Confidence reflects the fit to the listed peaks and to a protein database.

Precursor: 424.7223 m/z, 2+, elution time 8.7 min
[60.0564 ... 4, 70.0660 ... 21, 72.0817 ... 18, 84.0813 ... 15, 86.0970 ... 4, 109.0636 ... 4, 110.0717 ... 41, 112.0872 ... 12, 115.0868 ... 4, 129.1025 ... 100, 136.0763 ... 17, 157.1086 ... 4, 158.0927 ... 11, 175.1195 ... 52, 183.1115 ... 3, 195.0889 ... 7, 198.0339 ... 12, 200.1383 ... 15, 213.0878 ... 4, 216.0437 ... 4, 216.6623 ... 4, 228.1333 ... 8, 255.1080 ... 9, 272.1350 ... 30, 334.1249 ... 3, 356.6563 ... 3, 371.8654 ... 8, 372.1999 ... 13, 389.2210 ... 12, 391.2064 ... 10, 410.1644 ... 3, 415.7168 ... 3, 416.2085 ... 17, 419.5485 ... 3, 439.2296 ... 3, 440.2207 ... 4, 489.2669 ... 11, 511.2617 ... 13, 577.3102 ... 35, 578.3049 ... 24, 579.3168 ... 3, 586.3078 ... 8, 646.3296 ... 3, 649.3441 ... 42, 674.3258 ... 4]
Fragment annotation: 70.0660 = P immonium | 112.0872 = R-NH3 immonium | 136.0763 = Y immonium | 157.1086 = y1-H2O | 158.0927 = y1-NH3 | 175.1195 = y1 | 255.1080 = b2-NH3 | 272.1350 = b2 | 391.2064 = y3-H2O | 415.7168 = precursor-H2O++ | 416.2085 = precursor-NH3++ | 440.2207 = b4 | 511.2617 = b5 | 577.3102 = y5 | 646.3296 = a6 | 674.3258 = b6
Assignment: RDPAAYR
Certainty: almost certain
Matched intensity: 39% | Backbone bonds with an ion: 4 of 6 | Protein: Enolase-phosphatase E1 (mtnC, Q0RQV6) | Taxon: Frankia alni | Observed mass: 847.430 Da | Residues the ladder does not order: R1-D2, P3-A4

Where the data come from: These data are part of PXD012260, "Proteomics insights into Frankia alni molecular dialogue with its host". The sample originates from Frankia alni ACN14a. The sample: strain: ACN14a. Protease: trypsin. The measurements were made on Q Exactive.